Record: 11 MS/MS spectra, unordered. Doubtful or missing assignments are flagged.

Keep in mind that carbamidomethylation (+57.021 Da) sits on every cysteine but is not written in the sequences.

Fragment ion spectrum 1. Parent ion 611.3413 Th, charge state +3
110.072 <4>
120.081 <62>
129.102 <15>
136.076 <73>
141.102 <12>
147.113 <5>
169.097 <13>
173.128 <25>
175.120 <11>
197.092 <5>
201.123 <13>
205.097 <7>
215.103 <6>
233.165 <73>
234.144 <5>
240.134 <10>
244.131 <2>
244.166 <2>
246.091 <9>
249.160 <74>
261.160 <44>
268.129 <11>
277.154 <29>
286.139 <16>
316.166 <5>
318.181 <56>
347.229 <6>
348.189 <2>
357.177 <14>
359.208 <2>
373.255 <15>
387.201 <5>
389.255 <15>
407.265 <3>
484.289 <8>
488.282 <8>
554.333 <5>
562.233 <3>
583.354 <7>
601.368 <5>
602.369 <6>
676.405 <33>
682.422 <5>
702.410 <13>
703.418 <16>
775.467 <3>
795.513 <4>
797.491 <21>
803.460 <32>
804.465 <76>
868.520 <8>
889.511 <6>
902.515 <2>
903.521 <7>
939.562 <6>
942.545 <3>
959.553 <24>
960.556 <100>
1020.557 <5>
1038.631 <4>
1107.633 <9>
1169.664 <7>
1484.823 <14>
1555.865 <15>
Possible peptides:
1) YIAPAFMDKLVVHLSK (99%)
Fragment annotation:
110.072 <4> H immonium
120.081 <62> F immonium
129.102 <15> y1-H2O
136.076 <73> Y immonium
141.102 <12> none
147.113 <5> y1
169.097 <13> none
173.128 <25> none
175.120 <11> none
197.092 <5> none
201.123 <13> none
205.097 <7> none
215.103 <6> none
233.165 <73> none
234.144 <5> y2
240.134 <10> internal APA
244.131 <2> none
244.166 <2> none
246.091 <9> none
249.160 <74> a2
261.160 <44> none
268.129 <11> none
277.154 <29> b2
286.139 <16> none
316.166 <5> internal PAF
318.181 <56> none
347.229 <6> y3
348.189 <2> b3
357.177 <14> none
359.208 <2> none
373.255 <15> none
387.201 <5> internal APAF
389.255 <15> y7-H2O++
407.265 <3> none
484.289 <8> y4
488.282 <8> none
554.333 <5> none
562.233 <3> internal PAFMD
583.354 <7> y5
601.368 <5> none
602.369 <6> none
676.405 <33> none
682.422 <5> y6
702.410 <13> none
703.418 <16> none
775.467 <3> none
795.513 <4> y7
797.491 <21> none
803.460 <32> none
804.465 <76> none
868.520 <8> none
889.511 <6> none
902.515 <2> none
903.521 <7> none
939.562 <6> none
942.545 <3> none
959.553 <24> none
960.556 <100> none
1020.557 <5> none
1038.631 <4> y9
1107.633 <9> none
1169.664 <7> y10
1484.823 <14> y13
1555.865 <15> y14

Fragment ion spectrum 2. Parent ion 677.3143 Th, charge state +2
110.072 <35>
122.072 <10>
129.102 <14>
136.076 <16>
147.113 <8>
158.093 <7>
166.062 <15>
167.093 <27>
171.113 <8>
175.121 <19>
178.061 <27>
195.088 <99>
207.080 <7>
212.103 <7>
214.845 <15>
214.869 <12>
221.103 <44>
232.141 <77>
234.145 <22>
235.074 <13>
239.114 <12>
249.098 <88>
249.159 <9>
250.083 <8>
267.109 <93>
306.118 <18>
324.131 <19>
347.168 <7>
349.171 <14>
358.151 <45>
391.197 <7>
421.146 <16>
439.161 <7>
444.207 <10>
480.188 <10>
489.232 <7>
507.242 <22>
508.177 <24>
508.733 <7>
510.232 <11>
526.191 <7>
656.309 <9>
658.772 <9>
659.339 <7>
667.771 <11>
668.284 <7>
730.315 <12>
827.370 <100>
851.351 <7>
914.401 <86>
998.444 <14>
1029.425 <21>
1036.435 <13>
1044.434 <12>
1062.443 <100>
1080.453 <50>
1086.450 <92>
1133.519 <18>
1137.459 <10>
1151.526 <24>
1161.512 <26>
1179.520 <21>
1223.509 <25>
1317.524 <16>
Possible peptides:
1) M[+15.9949]SGGDHIHAGTVVG (50%)
Fragment annotation:
110.072 <35> H immonium
122.072 <10> none
129.102 <14> none
136.076 <16> none
147.113 <8> none
158.093 <7> none
166.062 <15> none
167.093 <27> none
171.113 <8> none
175.121 <19> none
178.061 <27> none
195.088 <99> none
207.080 <7> a2
212.103 <7> none
214.845 <15> none
214.869 <12> none
221.103 <44> none
232.141 <77> none
234.145 <22> none
235.074 <13> b2
239.114 <12> none
249.098 <88> none
249.159 <9> none
250.083 <8> none
267.109 <93> none
306.118 <18> none
324.131 <19> none
347.168 <7> none
349.171 <14> none
358.151 <45> none
391.197 <7> none
421.146 <16> none
439.161 <7> none
444.207 <10> none
480.188 <10> none
489.232 <7> none
507.242 <22> none
508.177 <24> none
508.733 <7> none
510.232 <11> none
526.191 <7> none
656.309 <9> none
658.772 <9> none
659.339 <7> none
667.771 <11> none
668.284 <7> none
730.315 <12> none
827.370 <100> none
851.351 <7> b8
914.401 <86> none
998.444 <14> none
1029.425 <21> none
1036.435 <13> none
1044.434 <12> none
1062.443 <100> b11-H2O
1080.453 <50> b11
1086.450 <92> none
1133.519 <18> none
1137.459 <10> none
1151.526 <24> a12
1161.512 <26> b12-H2O
1179.520 <21> b12
1223.509 <25> none
1317.524 <16> none

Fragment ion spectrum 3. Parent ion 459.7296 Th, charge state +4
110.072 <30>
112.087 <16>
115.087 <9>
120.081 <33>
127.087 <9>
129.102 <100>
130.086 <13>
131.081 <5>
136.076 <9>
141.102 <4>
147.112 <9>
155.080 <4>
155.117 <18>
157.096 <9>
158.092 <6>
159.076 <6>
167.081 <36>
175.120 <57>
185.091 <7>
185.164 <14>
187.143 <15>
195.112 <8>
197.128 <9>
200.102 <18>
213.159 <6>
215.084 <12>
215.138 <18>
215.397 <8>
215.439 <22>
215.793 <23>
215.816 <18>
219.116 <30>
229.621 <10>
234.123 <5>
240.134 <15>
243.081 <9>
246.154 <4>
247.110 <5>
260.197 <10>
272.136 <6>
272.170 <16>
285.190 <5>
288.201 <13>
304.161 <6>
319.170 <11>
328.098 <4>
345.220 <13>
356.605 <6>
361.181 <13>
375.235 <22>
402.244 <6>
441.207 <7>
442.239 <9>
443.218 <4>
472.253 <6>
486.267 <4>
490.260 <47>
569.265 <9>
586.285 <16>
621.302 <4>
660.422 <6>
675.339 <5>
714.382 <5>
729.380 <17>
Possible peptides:
1) M[+15.9949]VIEKEN[+0.9840]NFKQPGER (45%)
2) M[+15.9949]VIEKENN[+0.9840]FKQPGER (45%)
Fragment annotation, taking the likeliest candidate:
110.072 <30> none
112.087 <16> R-NH3 immonium
115.087 <9> none
120.081 <33> F immonium
127.087 <9> none
129.102 <100> none
130.086 <13> none
131.081 <5> none
136.076 <9> none
141.102 <4> none
147.112 <9> none
155.080 <4> none
155.117 <18> none
157.096 <9> none
158.092 <6> y1-NH3
159.076 <6> none
167.081 <36> none
175.120 <57> y1
185.091 <7> none
185.164 <14> none
187.143 <15> none
195.112 <8> none
197.128 <9> none
200.102 <18> none
213.159 <6> none
215.084 <12> none
215.138 <18> none
215.397 <8> none
215.439 <22> none
215.793 <23> none
215.816 <18> none
219.116 <30> a2
229.621 <10> y4++
234.123 <5> none
240.134 <15> none
243.081 <9> none
246.154 <4> none
247.110 <5> b2
260.197 <10> none
272.136 <6> none
272.170 <16> none
285.190 <5> none
288.201 <13> none
304.161 <6> y2
319.170 <11> none
328.098 <4> none
345.220 <13> none
356.605 <6> none
361.181 <13> y3
375.235 <22> none
402.244 <6> none
441.207 <7> y4-NH3
442.239 <9> none
443.218 <4> none
472.253 <6> none
486.267 <4> none
490.260 <47> none
569.265 <9> y5-NH3
586.285 <16> y5
621.302 <4> none
660.422 <6> none
675.339 <5> none
714.382 <5> y6
729.380 <17> none

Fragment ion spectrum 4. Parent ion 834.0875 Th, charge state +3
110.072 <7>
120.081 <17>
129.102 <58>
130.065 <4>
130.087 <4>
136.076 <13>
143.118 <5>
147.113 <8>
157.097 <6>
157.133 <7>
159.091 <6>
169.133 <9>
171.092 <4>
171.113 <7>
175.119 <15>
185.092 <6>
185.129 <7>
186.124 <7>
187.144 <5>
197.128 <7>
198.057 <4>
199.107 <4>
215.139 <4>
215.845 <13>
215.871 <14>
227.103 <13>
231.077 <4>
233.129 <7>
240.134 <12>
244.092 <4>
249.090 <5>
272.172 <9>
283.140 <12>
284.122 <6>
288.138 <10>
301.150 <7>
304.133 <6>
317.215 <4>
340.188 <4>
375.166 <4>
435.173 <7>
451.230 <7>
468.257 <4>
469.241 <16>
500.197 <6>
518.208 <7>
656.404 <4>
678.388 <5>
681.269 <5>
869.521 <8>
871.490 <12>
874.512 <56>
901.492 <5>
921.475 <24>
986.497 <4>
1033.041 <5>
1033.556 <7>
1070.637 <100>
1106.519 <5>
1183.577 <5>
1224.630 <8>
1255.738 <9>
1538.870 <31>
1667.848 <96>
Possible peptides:
1) VGMM[+15.9949]TYFDPAN[+0.9840]GKPVPVTVVGFR isolated at M+1 (85%)
Fragment annotation:
110.072 <7> none
120.081 <17> F immonium
129.102 <58> a2
130.065 <4> none
130.087 <4> none
136.076 <13> Y immonium
143.118 <5> none
147.113 <8> none
157.097 <6> b2
157.133 <7> none
159.091 <6> none
169.133 <9> internal PV-CO
171.092 <4> none
171.113 <7> none
175.119 <15> y1
185.092 <6> none
185.129 <7> none
186.124 <7> internal GK
187.144 <5> none
197.128 <7> internal PV
198.057 <4> none
199.107 <4> none
215.139 <4> none
215.845 <13> none
215.871 <14> none
227.103 <13> none
231.077 <4> none
233.129 <7> none
240.134 <12> none
244.092 <4> internal AN[+0.9840]G
249.090 <5> internal M[+15.9949]T
272.172 <9> none
283.140 <12> none
284.122 <6> internal DPA
288.138 <10> b3
301.150 <7> internal N[+0.9840]GK
304.133 <6> none
317.215 <4> none
340.188 <4> none
375.166 <4> none
435.173 <7> b4
451.230 <7> none
468.257 <4> none
469.241 <16> internal PAN[+0.9840]GK
500.197 <6> none
518.208 <7> b5-H2O
656.404 <4> none
678.388 <5> y6
681.269 <5> b6-H2O
869.521 <8> none
871.490 <12> none
874.512 <56> y8
901.492 <5> none
921.475 <24> none
986.497 <4> none
1033.041 <5> y19++
1033.556 <7> none
1070.637 <100> y10
1106.519 <5> none
1183.577 <5> none
1224.630 <8> none
1255.738 <9> none
1538.870 <31> y15
1667.848 <96> none

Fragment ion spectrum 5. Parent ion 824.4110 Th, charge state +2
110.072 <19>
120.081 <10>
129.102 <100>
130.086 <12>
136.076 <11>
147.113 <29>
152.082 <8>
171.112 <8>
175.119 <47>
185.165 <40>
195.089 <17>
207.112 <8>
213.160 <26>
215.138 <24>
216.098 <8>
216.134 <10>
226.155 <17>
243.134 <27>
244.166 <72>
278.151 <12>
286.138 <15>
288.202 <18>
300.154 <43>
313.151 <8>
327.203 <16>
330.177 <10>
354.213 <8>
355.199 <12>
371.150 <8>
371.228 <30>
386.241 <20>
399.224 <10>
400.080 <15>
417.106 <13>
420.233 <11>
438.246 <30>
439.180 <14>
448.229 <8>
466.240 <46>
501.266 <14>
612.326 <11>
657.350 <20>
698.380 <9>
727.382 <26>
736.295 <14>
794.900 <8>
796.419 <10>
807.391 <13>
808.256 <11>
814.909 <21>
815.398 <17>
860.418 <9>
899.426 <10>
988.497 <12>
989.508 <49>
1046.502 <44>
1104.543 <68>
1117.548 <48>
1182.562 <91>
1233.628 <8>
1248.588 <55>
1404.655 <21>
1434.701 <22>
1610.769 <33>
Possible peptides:
1) IEGVMAGEEGEELRK isolated at M+1 (99%)
Fragment annotation:
110.072 <19> none
120.081 <10> none
129.102 <100> y1-H2O
130.086 <12> y1-NH3
136.076 <11> none
147.113 <29> y1
152.082 <8> none
171.112 <8> none
175.119 <47> none
185.165 <40> none
195.089 <17> none
207.112 <8> none
213.160 <26> none
215.138 <24> a2
216.098 <8> none
216.134 <10> none
226.155 <17> none
243.134 <27> b2
244.166 <72> none
278.151 <12> none
286.138 <15> internal EGV
288.202 <18> none
300.154 <43> b3
313.151 <8> none
327.203 <16> none
330.177 <10> none
354.213 <8> none
355.199 <12> none
371.150 <8> none
371.228 <30> a4
386.241 <20> none
399.224 <10> b4
400.080 <15> none
417.106 <13> none
420.233 <11> none
438.246 <30> none
439.180 <14> none
448.229 <8> none
466.240 <46> none
501.266 <14> none
612.326 <11> none
657.350 <20> y5-NH3
698.380 <9> none
727.382 <26> none
736.295 <14> none
794.900 <8> none
796.419 <10> none
807.391 <13> none
808.256 <11> none
814.909 <21> p-H2O++
815.398 <17> p-NH3++
860.418 <9> none
899.426 <10> none
988.497 <12> none
989.508 <49> none
1046.502 <44> y9
1104.543 <68> none
1117.548 <48> y10
1182.562 <91> none
1233.628 <8> none
1248.588 <55> y11
1404.655 <21> none
1434.701 <22> none
1610.769 <33> none

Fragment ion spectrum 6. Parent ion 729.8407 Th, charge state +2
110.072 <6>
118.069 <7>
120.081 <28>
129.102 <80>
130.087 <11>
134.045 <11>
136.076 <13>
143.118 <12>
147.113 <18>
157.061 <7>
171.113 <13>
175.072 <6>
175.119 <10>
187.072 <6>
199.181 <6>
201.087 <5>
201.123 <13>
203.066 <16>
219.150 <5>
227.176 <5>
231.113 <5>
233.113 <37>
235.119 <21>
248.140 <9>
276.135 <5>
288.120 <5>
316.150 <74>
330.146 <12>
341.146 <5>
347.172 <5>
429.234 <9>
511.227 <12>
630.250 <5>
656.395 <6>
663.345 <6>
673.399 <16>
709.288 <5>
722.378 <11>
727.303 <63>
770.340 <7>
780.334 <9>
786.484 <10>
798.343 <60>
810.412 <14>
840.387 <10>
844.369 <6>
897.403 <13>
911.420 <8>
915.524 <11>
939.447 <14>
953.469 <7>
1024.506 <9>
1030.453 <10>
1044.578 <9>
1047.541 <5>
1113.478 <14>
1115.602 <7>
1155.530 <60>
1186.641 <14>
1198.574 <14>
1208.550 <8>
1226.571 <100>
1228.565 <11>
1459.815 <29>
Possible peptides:
1) SDLLPHFETDAVD (99%)
Fragment annotation:
110.072 <6> H immonium
118.069 <7> none
120.081 <28> F immonium
129.102 <80> none
130.087 <11> none
134.045 <11> y1
136.076 <13> none
143.118 <12> none
147.113 <18> none
157.061 <7> none
171.113 <13> none
175.072 <6> a2
175.119 <10> none
187.072 <6> none
199.181 <6> none
201.087 <5> none
201.123 <13> none
203.066 <16> b2
219.150 <5> none
227.176 <5> none
231.113 <5> none
233.113 <37> y2
235.119 <21> none
248.140 <9> none
276.135 <5> none
288.120 <5> internal TDA
316.150 <74> b3
330.146 <12> none
341.146 <5> none
347.172 <5> none
429.234 <9> b4
511.227 <12> internal PHFE
630.250 <5> none
656.395 <6> none
663.345 <6> b6
673.399 <16> none
709.288 <5> none
722.378 <11> none
727.303 <63> internal PHFETD
770.340 <7> none
780.334 <9> none
786.484 <10> none
798.343 <60> none
810.412 <14> b7
840.387 <10> none
844.369 <6> none
897.403 <13> none
911.420 <8> none
915.524 <11> none
939.447 <14> b8
953.469 <7> none
1024.506 <9> none
1030.453 <10> y9
1044.578 <9> none
1047.541 <5> none
1113.478 <14> none
1115.602 <7> none
1155.530 <60> b10
1186.641 <14> none
1198.574 <14> a11
1208.550 <8> b11-H2O
1226.571 <100> b11
1228.565 <11> none
1459.815 <29> none

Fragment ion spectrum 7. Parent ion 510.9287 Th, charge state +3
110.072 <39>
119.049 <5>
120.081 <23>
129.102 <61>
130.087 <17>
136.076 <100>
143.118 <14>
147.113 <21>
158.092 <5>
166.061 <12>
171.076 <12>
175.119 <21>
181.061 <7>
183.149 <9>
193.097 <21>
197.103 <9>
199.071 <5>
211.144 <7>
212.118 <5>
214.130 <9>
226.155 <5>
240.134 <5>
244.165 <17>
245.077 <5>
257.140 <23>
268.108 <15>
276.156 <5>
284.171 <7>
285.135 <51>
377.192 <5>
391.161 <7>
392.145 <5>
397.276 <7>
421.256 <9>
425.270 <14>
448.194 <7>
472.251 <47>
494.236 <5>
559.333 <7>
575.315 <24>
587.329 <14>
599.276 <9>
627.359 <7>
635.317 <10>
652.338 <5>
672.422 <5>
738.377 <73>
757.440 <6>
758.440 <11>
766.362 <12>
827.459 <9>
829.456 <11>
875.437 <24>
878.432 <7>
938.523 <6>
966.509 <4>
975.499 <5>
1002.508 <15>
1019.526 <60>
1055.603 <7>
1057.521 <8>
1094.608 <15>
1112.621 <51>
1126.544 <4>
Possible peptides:
1) LRSDYKDEFVEK isolated at M+2 (99%)
Fragment annotation:
110.072 <39> none
119.049 <5> none
120.081 <23> F immonium
129.102 <61> y1-H2O
130.087 <17> y1-NH3
136.076 <100> Y immonium
143.118 <14> none
147.113 <21> y1
158.092 <5> none
166.061 <12> none
171.076 <12> none
175.119 <21> none
181.061 <7> none
183.149 <9> none
193.097 <21> none
197.103 <9> none
199.071 <5> none
211.144 <7> none
212.118 <5> none
214.130 <9> none
226.155 <5> none
240.134 <5> none
244.165 <17> none
245.077 <5> none
257.140 <23> none
268.108 <15> none
276.156 <5> y2
284.171 <7> none
285.135 <51> none
377.192 <5> none
391.161 <7> none
392.145 <5> internal DEF
397.276 <7> none
421.256 <9> none
425.270 <14> none
448.194 <7> none
472.251 <47> b4
494.236 <5> none
559.333 <7> none
575.315 <24> none
587.329 <14> none
599.276 <9> none
627.359 <7> none
635.317 <10> b5
652.338 <5> none
672.422 <5> none
738.377 <73> none
757.440 <6> none
758.440 <11> none
766.362 <12> y6
827.459 <9> none
829.456 <11> none
875.437 <24> none
878.432 <7> b7
938.523 <6> none
966.509 <4> none
975.499 <5> none
1002.508 <15> none
1019.526 <60> none
1055.603 <7> none
1057.521 <8> y8
1094.608 <15> none
1112.621 <51> none
1126.544 <4> none

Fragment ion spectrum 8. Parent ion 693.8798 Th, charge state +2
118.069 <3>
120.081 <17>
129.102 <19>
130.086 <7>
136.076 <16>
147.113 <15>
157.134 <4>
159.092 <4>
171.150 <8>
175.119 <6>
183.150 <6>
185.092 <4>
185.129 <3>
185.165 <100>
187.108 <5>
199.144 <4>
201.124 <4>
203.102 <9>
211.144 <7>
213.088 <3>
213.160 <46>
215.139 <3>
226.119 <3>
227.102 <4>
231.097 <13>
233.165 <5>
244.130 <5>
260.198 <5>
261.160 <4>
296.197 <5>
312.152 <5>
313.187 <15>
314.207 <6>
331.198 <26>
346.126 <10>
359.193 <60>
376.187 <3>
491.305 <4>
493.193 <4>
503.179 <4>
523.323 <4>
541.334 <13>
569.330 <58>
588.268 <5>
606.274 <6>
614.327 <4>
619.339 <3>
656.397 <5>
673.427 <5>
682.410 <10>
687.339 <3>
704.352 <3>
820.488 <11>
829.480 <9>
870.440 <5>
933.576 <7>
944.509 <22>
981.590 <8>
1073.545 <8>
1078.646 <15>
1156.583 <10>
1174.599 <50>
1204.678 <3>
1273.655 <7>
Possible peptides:
1) IVTEDFLPLPS[+27.9949]K (80%)
Fragment annotation:
118.069 <3> none
120.081 <17> F immonium
129.102 <19> y1-H2O
130.086 <7> y1-NH3
136.076 <16> none
147.113 <15> y1
157.134 <4> none
159.092 <4> none
171.150 <8> none
175.119 <6> none
183.150 <6> internal LP-CO
185.092 <4> internal PS[+27.9949]-CO
185.129 <3> none
185.165 <100> a2
187.108 <5> none
199.144 <4> none
201.124 <4> internal VT
203.102 <9> internal TE-CO
211.144 <7> internal LP
213.088 <3> internal PS[+27.9949]
213.160 <46> b2
215.139 <3> none
226.119 <3> none
227.102 <4> none
231.097 <13> internal TE
233.165 <5> internal FL-CO
244.130 <5> y2-H2O
260.198 <5> none
261.160 <4> internal FL
296.197 <5> b3-H2O
312.152 <5> none
313.187 <15> none
314.207 <6> b3
331.198 <26> none
346.126 <10> internal TED
359.193 <60> y3
376.187 <3> internal DFL
491.305 <4> none
493.193 <4> internal TEDF
503.179 <4> none
523.323 <4> none
541.334 <13> none
569.330 <58> y5
588.268 <5> none
606.274 <6> none
614.327 <4> none
619.339 <3> none
656.397 <5> none
673.427 <5> none
682.410 <10> y6
687.339 <3> b6-H2O
704.352 <3> none
820.488 <11> none
829.480 <9> y7
870.440 <5> none
933.576 <7> none
944.509 <22> y8
981.590 <8> none
1073.545 <8> y9
1078.646 <15> none
1156.583 <10> y10-H2O
1174.599 <50> y10
1204.678 <3> none
1273.655 <7> y11

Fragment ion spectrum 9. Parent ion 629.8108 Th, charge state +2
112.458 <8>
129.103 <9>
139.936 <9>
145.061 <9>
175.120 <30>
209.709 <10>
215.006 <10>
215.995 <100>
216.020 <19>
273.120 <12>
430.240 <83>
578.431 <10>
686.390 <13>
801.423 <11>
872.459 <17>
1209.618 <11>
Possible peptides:
1) SGQNADQKPSAR (99%)
Fragment annotation:
112.458 <8> none
129.103 <9> none
139.936 <9> none
145.061 <9> b2
175.120 <30> y1
209.709 <10> none
215.006 <10> none
215.995 <100> none
216.020 <19> none
273.120 <12> b3
430.240 <83> y4
578.431 <10> none
686.390 <13> y6
801.423 <11> y7
872.459 <17> y8
1209.618 <11> none

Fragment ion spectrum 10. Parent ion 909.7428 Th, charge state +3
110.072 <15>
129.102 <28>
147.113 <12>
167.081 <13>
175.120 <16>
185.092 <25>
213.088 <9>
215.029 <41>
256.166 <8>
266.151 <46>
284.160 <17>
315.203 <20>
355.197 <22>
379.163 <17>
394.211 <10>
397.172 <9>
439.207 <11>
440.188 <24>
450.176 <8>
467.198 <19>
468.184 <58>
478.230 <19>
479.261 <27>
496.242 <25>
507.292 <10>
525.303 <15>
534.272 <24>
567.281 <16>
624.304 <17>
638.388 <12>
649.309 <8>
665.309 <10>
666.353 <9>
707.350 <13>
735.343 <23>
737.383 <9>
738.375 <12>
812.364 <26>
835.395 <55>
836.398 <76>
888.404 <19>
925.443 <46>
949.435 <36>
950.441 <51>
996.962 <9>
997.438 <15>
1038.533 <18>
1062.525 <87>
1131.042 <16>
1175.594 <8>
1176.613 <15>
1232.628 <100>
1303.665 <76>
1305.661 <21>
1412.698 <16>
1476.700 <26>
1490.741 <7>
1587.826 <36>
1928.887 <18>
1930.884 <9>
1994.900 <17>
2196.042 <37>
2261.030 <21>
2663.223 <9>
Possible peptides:
1) AN[+0.9840]SGHPGLPMGCAPM[+15.9949]GHILYDEVMR (75%)
2) AN[+0.9840]SGHPGLPMGCAP[+15.9949]MGHILYDEVMR (5%)
The peaks do not settle the modification site.
Fragment annotation, taking the likeliest candidate:
110.072 <15> H immonium
129.102 <28> none
147.113 <12> none
167.081 <13> none
175.120 <16> y1
185.092 <25> none
213.088 <9> none
215.029 <41> none
256.166 <8> none
266.151 <46> none
284.160 <17> none
315.203 <20> none
355.197 <22> none
379.163 <17> none
394.211 <10> none
397.172 <9> none
439.207 <11> none
440.188 <24> a5
450.176 <8> b5-H2O
467.198 <19> none
468.184 <58> b5
478.230 <19> none
479.261 <27> none
496.242 <25> none
507.292 <10> none
525.303 <15> none
534.272 <24> y4
567.281 <16> none
624.304 <17> none
638.388 <12> none
649.309 <8> y5
665.309 <10> none
666.353 <9> none
707.350 <13> a8
735.343 <23> b8
737.383 <9> none
738.375 <12> none
812.364 <26> y6
835.395 <55> none
836.398 <76> none
888.404 <19> none
925.443 <46> y7
949.435 <36> b19-H2O++
950.441 <51> none
996.962 <9> y17++
997.438 <15> none
1038.533 <18> y8
1062.525 <87> none
1131.042 <16> none
1175.594 <8> y9
1176.613 <15> none
1232.628 <100> y10
1303.665 <76> none
1305.661 <21> none
1412.698 <16> y12-CH4SO
1476.700 <26> y12
1490.741 <7> none
1587.826 <36> none
1928.887 <18> y17-CH4SO
1930.884 <9> none
1994.900 <17> none
2196.042 <37> y20-CH4SO
2261.030 <21> none
2663.223 <9> none

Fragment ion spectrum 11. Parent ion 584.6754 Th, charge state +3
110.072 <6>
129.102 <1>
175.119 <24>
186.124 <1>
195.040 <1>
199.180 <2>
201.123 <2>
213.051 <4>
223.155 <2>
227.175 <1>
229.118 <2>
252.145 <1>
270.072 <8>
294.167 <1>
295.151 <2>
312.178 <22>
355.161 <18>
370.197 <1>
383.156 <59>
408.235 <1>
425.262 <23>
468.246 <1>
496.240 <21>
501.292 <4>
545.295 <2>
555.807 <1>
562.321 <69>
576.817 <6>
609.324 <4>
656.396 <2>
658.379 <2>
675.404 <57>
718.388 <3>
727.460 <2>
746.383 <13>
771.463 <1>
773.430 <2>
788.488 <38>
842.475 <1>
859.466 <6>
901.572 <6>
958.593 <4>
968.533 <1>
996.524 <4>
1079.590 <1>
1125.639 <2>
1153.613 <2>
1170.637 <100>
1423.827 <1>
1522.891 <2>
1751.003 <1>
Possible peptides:
1) DLVELKSDRAPIPIGK isolated at M+1 (35%)
Fragment annotation:
110.072 <6> none
129.102 <1> y1-H2O
175.119 <24> none
186.124 <1> y2-H2O
195.040 <1> none
199.180 <2> none
201.123 <2> a2
213.051 <4> none
223.155 <2> none
227.175 <1> none
229.118 <2> b2
252.145 <1> none
270.072 <8> none
294.167 <1> none
295.151 <2> none
312.178 <22> none
355.161 <18> none
370.197 <1> none
383.156 <59> none
408.235 <1> none
425.262 <23> none
468.246 <1> none
496.240 <21> none
501.292 <4> none
545.295 <2> none
555.807 <1> none
562.321 <69> none
576.817 <6> none
609.324 <4> none
656.396 <2> none
658.379 <2> none
675.404 <57> none
718.388 <3> none
727.460 <2> none
746.383 <13> none
771.463 <1> none
773.430 <2> none
788.488 <38> none
842.475 <1> none
859.466 <6> none
901.572 <6> none
958.593 <4> none
968.533 <1> none
996.524 <4> none
1079.590 <1> none
1125.639 <2> none
1153.613 <2> none
1170.637 <100> none
1423.827 <1> y13
1522.891 <2> y14
1751.003 <1> p

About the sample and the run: The sample was prepared from Brachypodium distachyon. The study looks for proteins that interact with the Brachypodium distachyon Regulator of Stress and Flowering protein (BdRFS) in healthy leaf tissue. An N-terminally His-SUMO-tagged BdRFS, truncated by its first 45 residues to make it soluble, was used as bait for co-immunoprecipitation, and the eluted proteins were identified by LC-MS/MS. The digest was prepared with trypsin. Instrument = Q Exactive HF. Fragment peaks have been charge-reduced to 1+ wherever their charge could be determined.